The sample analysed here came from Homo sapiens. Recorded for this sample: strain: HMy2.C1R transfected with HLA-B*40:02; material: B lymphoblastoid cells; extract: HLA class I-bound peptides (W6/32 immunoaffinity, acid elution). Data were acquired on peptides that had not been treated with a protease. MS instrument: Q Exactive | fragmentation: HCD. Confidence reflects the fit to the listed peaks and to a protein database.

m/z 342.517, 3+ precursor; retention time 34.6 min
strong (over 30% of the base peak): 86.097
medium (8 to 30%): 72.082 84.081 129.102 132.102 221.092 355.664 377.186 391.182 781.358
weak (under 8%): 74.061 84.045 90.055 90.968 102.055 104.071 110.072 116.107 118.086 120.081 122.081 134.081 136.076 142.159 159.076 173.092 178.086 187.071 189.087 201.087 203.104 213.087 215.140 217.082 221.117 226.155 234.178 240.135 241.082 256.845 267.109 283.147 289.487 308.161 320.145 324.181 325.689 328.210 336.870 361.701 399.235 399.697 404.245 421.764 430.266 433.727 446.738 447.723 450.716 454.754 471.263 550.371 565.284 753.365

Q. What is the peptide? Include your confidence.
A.
  SEHERAAIL [98%]

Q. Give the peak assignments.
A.
  86.097 immonium L/I
  132.102 y(1)
  391.182 b(7)(2+)
  781.358 b(7)
  355.664 b(6)(2+)
  84.045 immonium E-H2O
  102.055 immonium E
  110.072 immonium H
  753.365 a(7)
  447.723 b(8)(2+)
  189.087 a(2)
  320.145 b(5)(2+)
  217.082 b(2)
  267.109 int. EH